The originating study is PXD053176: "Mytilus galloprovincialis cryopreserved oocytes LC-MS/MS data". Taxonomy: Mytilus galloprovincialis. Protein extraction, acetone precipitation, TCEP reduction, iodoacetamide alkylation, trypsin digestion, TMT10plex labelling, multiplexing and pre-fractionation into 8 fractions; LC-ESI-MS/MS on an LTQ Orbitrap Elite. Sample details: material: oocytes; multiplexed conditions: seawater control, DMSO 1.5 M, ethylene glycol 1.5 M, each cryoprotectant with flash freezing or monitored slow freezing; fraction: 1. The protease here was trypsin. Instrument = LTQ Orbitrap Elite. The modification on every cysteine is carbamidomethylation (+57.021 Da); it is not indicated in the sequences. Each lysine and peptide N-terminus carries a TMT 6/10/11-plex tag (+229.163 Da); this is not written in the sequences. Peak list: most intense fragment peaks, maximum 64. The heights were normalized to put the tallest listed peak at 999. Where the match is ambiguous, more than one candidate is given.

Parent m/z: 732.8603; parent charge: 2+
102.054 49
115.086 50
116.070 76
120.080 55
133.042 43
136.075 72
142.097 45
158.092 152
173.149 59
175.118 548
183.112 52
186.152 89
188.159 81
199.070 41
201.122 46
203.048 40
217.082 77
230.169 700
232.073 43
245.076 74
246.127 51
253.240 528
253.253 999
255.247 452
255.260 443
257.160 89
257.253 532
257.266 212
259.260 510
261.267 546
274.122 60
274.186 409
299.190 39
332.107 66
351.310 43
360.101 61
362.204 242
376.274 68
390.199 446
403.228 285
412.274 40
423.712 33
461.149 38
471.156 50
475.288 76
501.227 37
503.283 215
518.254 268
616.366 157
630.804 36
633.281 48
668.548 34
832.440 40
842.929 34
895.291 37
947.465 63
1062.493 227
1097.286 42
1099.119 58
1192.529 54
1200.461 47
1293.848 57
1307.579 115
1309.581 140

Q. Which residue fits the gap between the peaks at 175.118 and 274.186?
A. Delta = 99.068; match: valine (V) (residue mass 99.068).

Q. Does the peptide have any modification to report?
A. Negative.

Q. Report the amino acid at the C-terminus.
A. Arginine, written R.

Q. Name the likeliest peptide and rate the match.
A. CLLDTDDEVR
Posterior probability: 99%

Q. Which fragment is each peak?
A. 102.054 = imm. E, 133.042 = imm. C(cam), 158.092 = y(1)-NH3, 175.118 = y(1), 230.169 = cleaved tag, 257.160 = y(2)-NH3, 274.186 = y(2), 332.107 = int(DTD), 360.101 = int(DDE), 362.204 = a(1), 390.199 = b(1), 403.228 = y(3), 461.149 = int(TDDE), 475.288 = a(2), 501.227 = y(4)-NH3, 503.283 = b(2), 518.254 = y(4), 616.366 = b(3), 633.281 = y(5), 832.440 = b(5), 947.465 = b(6), 1062.493 = b(7)

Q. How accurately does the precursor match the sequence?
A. Error in ppm: -4.7 (calculated m/z 732.8637).

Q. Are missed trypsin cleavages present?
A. There are none.